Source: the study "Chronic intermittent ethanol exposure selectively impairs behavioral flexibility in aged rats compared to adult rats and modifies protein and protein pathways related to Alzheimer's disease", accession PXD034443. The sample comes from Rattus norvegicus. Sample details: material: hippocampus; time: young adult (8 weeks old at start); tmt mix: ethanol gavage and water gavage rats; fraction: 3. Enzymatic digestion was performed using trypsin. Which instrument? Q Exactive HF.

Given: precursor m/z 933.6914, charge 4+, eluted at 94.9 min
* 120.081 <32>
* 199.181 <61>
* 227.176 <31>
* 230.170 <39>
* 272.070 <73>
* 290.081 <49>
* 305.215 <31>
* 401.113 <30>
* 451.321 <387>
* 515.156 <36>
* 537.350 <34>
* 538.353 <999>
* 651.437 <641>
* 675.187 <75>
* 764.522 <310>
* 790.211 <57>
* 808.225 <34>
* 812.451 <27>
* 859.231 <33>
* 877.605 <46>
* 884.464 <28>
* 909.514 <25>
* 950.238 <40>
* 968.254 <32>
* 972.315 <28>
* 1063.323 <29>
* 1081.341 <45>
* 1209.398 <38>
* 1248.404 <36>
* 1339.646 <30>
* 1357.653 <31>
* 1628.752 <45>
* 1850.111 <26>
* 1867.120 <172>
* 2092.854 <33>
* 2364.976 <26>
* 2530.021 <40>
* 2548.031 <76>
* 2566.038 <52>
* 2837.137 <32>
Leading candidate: EC(cam)ENC(cam)DC(cam)LQGFQLTHSLGGGTGSGMGTLLISK(tmtpro) 0.90
Molecular formula: C148[13C]7H252N42[15N]2O54S4 | Monoisotopic mass: 3730.7384 Da | Mass error: -0.5 ppm | Bonds covered: 13 of 31 | Stretches of unproven order: E1-C2, E3-D6, G10-L17, G18-T21, G22-G24, M25-T27
Fragment ions: 120.081 = imm(F), 199.181 = internal-LL-CO, 227.176 = internal-LL, 272.070 = b(2)-H2O, 290.081 = b(2), 305.215 = cleaved tag, 401.113 = b(3)-H2O, 451.321 = y(1), 515.156 = b(4)-H2O, 538.353 = y(2), 651.437 = y(3), 675.187 = b(5)-H2O, 764.522 = y(4), 790.211 = b(6)-H2O, 808.225 = b(6), 877.605 = y(5), 950.238 = b(7)-H2O, 968.254 = b(7), 1063.323 = b(8)-H2O, 1081.341 = b(8), 1209.398 = b(9), 1248.404 = b(10)-H2O, 2092.854 = b(17), 2364.976 = b(21), 2548.031 = b(24)-H2O, 2566.038 = b(24), 2837.137 = b(27)-H2O